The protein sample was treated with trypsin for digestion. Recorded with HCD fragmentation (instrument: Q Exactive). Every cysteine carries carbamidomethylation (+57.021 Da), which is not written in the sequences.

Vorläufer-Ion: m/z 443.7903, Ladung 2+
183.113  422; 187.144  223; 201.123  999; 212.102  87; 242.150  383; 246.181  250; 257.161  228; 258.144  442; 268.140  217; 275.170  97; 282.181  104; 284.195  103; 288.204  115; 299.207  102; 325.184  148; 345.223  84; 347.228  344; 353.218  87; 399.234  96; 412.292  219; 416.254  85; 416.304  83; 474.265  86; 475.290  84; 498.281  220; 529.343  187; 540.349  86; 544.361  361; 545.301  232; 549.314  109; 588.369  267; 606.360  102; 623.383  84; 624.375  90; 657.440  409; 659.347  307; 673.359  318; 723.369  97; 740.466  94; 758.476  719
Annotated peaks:
- 246.181: y2
- 347.228: y3
- 475.290: y4
- 588.369: y5
- 758.476: y7
- 299.207: b3
- 412.292: b4
- 540.349: b5
- 740.466: b7
- 282.181: b3-NH3
- 623.383: b6-H2O
- 624.375: b6-NH3
- 284.195: internal GIL
Proposed sequence: KGILQTVK
Certainty: 99%
Molecular formula: C40H75N11O11
Calculated monoisotopic mass: 885.5648 Da
Matched intensity: 29%
Cleavages seen: 6 of 7
Observed mass: 885.566 Da